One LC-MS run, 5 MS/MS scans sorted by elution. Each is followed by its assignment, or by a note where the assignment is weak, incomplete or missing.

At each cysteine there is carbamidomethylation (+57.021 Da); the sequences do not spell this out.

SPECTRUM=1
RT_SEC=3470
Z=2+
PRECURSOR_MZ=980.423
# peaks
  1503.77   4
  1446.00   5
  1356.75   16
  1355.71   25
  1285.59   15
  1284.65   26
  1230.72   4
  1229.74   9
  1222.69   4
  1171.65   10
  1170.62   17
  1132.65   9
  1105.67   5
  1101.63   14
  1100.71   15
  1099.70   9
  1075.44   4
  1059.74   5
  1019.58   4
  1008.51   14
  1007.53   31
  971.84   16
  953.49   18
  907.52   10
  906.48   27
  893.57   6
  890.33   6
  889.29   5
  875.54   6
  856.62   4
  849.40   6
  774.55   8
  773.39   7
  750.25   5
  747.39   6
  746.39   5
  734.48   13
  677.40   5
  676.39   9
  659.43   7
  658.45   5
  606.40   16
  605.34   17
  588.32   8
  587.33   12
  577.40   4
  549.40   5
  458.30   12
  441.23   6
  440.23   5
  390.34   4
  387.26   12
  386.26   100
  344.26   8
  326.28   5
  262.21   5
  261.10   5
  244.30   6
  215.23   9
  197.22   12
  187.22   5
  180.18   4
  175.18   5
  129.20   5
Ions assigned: 175.18 -> y1, 187.22 -> a2, 197.22 -> b2-18, 215.23 -> b2, 326.28 -> b3-18, 344.26 -> b3, 386.26 -> y4, 387.26 -> y4 isotope, 440.23 -> b4-18, 441.23 -> b4-17, 458.30 -> b4, 549.40 -> y5, 577.40 -> a5, 587.33 -> b5-18, 605.34 -> b5, 606.40 -> y6, 658.45 -> b6-18, 659.43 -> b6-17, 676.39 -> b6, 677.40 -> b6 isotope, 734.48 -> y7, 773.39 -> b7-17, 849.40 -> y8, 906.48 -> y9, 907.52 -> y9 isotope, 953.49 -> b8, 971.84 -> precursor-18^2, 1007.53 -> y10, 1008.51 -> y10 isotope, 1170.62 -> y11, 1171.65 -> y11 isotope, 1284.65 -> y12, 1285.59 -> y12 isotope, 1355.71 -> y13, 1356.75 -> y13 isotope
Top hit: (ac)-TAENFANYTGDQGYPGGR
Estimated confidence: 60%

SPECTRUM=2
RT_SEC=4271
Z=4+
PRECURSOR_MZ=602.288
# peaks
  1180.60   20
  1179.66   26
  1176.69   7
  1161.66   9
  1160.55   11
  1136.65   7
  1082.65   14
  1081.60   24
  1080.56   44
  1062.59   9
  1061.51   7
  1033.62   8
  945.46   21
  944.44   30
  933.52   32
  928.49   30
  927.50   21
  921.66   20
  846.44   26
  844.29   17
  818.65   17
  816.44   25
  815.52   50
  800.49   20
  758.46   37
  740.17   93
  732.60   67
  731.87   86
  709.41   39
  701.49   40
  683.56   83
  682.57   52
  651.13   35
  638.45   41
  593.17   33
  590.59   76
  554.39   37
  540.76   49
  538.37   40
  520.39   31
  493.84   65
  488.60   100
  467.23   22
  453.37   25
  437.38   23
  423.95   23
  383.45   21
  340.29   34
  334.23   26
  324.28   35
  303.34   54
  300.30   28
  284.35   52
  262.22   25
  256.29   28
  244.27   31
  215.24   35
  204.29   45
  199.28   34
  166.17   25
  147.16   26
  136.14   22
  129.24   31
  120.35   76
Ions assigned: 120.35 -> immonium F, 129.24 -> y1-18, 136.14 -> immonium Y, 147.16 -> y1, 204.29 -> y2, 303.34 -> y3, 340.29 -> b2, 423.95 -> y8^2, 453.37 -> b3, 488.60 -> y13^3, 540.76 -> y10^2, 554.39 -> b4, 590.59 -> y11^2, 638.45 -> y6, 683.56 -> y12^2, 701.49 -> b5, 709.41 -> y7, 731.87 -> y13^2, 815.52 -> b6, 816.44 -> b6 isotope, 846.44 -> y8, 933.52 -> y9, 944.44 -> b7, 945.46 -> b7 isotope, 1033.62 -> y18^2, 1062.59 -> y10-18, 1080.56 -> y10, 1081.60 -> y10 isotope, 1179.66 -> y11, 1180.60 -> y11 isotope
Top hit: HW(ox)ITFNEPWVFSHAGYDVGK
Estimated confidence: 45%
Other possibilities: H(ox)WITFNEPWVFSHAGYDVGK, probability 25%
Same sequence; the site is what is uncertain.

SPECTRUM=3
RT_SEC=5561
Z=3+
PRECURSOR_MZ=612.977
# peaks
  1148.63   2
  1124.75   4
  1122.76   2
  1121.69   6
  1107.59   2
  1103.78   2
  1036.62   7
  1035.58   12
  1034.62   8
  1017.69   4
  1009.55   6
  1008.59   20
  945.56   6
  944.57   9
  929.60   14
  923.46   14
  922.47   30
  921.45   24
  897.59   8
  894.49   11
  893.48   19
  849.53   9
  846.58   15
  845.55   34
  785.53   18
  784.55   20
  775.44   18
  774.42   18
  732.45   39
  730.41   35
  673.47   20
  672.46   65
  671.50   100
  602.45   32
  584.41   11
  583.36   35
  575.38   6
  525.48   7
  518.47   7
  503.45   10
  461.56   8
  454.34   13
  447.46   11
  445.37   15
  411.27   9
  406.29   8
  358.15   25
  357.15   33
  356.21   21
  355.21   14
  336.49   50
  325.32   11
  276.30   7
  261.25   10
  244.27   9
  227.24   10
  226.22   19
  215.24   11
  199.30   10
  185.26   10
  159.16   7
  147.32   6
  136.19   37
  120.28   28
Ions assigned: 120.28 -> immonium F, 136.19 -> immonium Y, 147.32 -> y1, 159.16 -> immonium W, 226.22 -> b2, 244.27 -> y2, 325.32 -> b3, 445.37 -> y4, 447.46 -> b7^2, 454.34 -> b4, 583.36 -> b5, 584.41 -> b5 isotope, 730.41 -> b6, 732.45 -> y6, 845.55 -> y7, 846.58 -> y7 isotope, 893.48 -> b7, 894.49 -> b7 isotope, 944.57 -> y8, 945.56 -> y8 isotope, 1107.59 -> y9
Top hit: (+26)-AQVEEFYVITWNSPK
Estimated confidence: 90%

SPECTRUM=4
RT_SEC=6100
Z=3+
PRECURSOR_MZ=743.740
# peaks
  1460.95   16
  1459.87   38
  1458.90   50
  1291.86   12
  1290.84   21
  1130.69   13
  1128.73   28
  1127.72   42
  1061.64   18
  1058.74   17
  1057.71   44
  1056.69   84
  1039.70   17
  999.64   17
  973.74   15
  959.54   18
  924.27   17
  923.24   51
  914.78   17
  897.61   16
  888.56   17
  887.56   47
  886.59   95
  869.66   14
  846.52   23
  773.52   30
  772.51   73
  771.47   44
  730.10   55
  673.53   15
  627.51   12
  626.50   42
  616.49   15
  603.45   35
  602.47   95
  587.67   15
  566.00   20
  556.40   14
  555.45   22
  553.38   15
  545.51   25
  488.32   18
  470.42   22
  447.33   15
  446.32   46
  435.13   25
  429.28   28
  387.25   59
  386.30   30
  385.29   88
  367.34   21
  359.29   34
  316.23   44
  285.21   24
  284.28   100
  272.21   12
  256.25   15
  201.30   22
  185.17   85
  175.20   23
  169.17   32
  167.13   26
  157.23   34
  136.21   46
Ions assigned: 136.21 -> immonium Y, 157.23 -> y1-18 or a2, 167.13 -> b2-18, 175.20 -> y1, 185.17 -> b2, 256.25 -> a3, 284.28 -> b3, 359.29 -> y3, 367.34 -> b4-18, 385.29 -> b4, 386.30 -> b4 isotope, 429.28 -> y4-17, 446.32 -> y4, 447.33 -> y4 isotope, 470.42 -> b10^2, 545.51 -> y5, 553.38 -> b6, 555.45 -> y12-18^2, 587.67 -> b12^2, 602.47 -> y6, 603.45 -> y6 isotope, 730.10 -> y15^2, 771.47 -> b8, 772.51 -> y8, 773.52 -> y8 isotope, 886.59 -> y9, 887.56 -> y9 isotope, 923.24 -> y19^2, 973.74 -> y20^2, 999.64 -> y10, 1039.70 -> y11-17, 1056.69 -> y11, 1057.71 -> y11 isotope, 1127.72 -> y12, 1128.73 -> y12 isotope, 1290.84 -> y13, 1291.86 -> y13 isotope, 1458.90 -> y15, 1459.87 -> y15 isotope
Top hit: (ac)-AAVTPAFAPAYAGINGLGVSLAR
Estimated confidence: 80%

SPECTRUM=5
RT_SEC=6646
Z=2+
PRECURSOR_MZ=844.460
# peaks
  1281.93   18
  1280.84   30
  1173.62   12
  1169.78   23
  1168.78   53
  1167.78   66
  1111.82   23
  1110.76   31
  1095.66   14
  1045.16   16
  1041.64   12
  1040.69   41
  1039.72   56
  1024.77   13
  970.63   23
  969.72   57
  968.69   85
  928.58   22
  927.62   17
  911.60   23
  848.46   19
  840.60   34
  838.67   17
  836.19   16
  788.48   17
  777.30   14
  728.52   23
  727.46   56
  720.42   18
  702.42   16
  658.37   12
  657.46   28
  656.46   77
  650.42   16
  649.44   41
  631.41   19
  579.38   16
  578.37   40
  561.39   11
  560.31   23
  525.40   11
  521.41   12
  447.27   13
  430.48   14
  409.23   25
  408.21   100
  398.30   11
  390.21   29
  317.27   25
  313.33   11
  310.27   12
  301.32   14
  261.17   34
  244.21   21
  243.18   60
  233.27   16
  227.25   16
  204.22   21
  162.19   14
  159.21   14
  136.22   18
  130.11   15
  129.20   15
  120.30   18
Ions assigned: 120.30 -> immonium F, 129.20 -> y1-18, 162.19 -> a1, 204.22 -> y2, 233.27 -> a2, 243.18 -> b2-18, 261.17 -> b2, 317.27 -> y3, 390.21 -> b3-18, 408.21 -> b3, 409.23 -> b3 isotope, 430.48 -> y4, 521.41 -> b4, 560.31 -> b5-18, 561.39 -> b5-18 isotope, 578.37 -> b5, 579.38 -> b5 isotope, 631.41 -> b6-18, 649.44 -> b6, 650.42 -> b6 isotope, 656.46 -> y6, 657.46 -> y6 isotope, 702.42 -> b7-18, 720.42 -> b7, 727.46 -> y7, 728.52 -> y7 isotope, 777.30 -> b8, 840.60 -> y8, 848.46 -> b9, 911.60 -> y9, 968.69 -> y10, 969.72 -> y10 isotope, 1039.72 -> y11, 1040.69 -> y11 isotope, 1110.76 -> y12, 1111.82 -> y12 isotope, 1167.78 -> y13, 1168.78 -> y13 isotope, 1280.84 -> y14, 1281.93 -> y14 isotope
Top hit: (ac)-FAM(ox)LGAAGAIAPEILGK
Estimated confidence: 70%

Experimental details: The biological material was derived from Arabidopsis thaliana. Affinity purification-mass spectrometry was used to identify proteins interacting with the Arabidopsis histone H3K4 methyltransferase SDG2 and the COMPASS-like subunit S2Lb. Immunoprecipitates from myc-SDG2 and S2Lb-GFP expressing seedlings were compared with wild-type seedling controls across biological replicates. Conditions of this sample: material: seedlings; time: 10 days old. The protein sample was treated with trypsin for digestion. MS used: Orbitrap Fusion. Fragments were measured at unit resolution, so match them within 0.5 m/z.